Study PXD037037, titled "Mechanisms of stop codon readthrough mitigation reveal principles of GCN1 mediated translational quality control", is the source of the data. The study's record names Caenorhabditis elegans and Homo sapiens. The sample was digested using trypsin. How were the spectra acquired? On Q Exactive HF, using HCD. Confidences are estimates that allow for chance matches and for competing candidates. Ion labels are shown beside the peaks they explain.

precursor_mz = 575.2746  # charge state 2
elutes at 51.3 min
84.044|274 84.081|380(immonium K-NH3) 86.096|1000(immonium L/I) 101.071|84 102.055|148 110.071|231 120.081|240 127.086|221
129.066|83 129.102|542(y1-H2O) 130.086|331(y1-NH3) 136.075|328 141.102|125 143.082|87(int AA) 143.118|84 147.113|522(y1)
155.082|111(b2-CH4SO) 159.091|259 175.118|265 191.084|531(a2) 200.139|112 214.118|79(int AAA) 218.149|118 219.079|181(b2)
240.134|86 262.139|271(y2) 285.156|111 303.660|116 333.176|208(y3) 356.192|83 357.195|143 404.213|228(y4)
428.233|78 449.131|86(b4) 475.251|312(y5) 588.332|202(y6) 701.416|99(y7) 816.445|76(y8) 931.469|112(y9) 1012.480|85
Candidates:
1. M(+15.99)ADDLLAAADK | confident
Chemical formula: C47H80N12O19S; Theoretical neutral mass: 1148.5383 Da; Precursor mass error: -3.2 ppm; Matched intensity: 62%; Bond coverage: 9 of 10; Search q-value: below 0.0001; Organism: Homo sapiens; Observed mass: 1148.535 Da